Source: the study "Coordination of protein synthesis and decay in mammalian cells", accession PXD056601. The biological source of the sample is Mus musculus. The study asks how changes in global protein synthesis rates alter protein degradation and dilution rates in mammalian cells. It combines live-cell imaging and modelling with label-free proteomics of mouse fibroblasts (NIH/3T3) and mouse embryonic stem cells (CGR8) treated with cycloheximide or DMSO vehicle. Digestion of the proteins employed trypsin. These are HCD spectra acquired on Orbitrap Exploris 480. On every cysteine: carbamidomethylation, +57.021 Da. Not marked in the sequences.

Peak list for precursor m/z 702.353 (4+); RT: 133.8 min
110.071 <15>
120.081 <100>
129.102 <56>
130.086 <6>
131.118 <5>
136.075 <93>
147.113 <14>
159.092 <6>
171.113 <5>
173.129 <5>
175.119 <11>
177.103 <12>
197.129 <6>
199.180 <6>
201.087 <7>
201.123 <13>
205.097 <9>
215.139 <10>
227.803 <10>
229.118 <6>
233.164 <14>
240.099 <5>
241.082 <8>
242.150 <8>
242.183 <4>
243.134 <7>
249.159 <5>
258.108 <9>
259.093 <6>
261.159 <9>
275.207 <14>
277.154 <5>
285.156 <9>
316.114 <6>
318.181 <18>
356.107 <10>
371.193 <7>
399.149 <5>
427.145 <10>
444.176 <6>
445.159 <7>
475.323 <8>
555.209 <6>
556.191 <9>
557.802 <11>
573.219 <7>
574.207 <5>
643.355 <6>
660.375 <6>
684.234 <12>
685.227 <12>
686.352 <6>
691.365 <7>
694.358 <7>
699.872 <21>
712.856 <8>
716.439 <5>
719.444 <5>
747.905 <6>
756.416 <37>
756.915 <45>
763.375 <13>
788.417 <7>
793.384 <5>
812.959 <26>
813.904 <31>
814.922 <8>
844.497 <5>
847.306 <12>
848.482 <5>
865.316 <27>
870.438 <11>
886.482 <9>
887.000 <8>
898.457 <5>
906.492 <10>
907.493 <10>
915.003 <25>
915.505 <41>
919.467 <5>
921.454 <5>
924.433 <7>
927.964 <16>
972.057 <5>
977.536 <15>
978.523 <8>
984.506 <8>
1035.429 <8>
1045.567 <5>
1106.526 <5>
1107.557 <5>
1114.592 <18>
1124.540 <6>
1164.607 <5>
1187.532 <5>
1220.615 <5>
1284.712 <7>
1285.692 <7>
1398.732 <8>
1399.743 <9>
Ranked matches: {"QEDAEEYLGFILNGLHEEMLSLKK": "99%"}
Species: Mus musculus
Assigned peaks:
110.071  imm. H
120.081  imm. F
129.102  y1-H2O
130.086  y1-NH3
136.075  imm. Y
147.113  y1
171.113  internal LG
173.129  internal LS-CO
177.103  internal GF-CO
201.087  internal AE
201.123  internal LS
205.097  internal GF
233.164  internal FI-CO
240.099  b2-H2O
241.082  b2-NH3
249.159  internal YL-CO
258.108  b2
259.093  internal EE
261.159  internal FI
275.207  y2
277.154  internal YL
285.156  internal LNG
316.114  internal EDA
318.181  internal LGF
356.107  b3-NH3
427.145  b4-NH3
444.176  b4
445.159  internal EDAE
475.323  y4
555.209  b5-H2O
556.191  b5-NH3
557.802  y9++
573.219  b5
684.234  b6-H2O
685.227  b6-NH3
691.365  y12-NH3++
699.872  y12++
719.444  y6
747.905  y13-NH3++
756.416  y13++
756.915  y13++ M+1
788.417  y20+++
812.959  y14++
847.306  b7-H2O
848.482  y7
865.316  b7
886.482  y15++
906.492  y16-NH3++
915.003  y16++
915.505  y16++ M+1
977.536  y8
1035.429  b9
1114.592  y9
1284.712  y11
1398.732  y12
1399.743  y12 M+1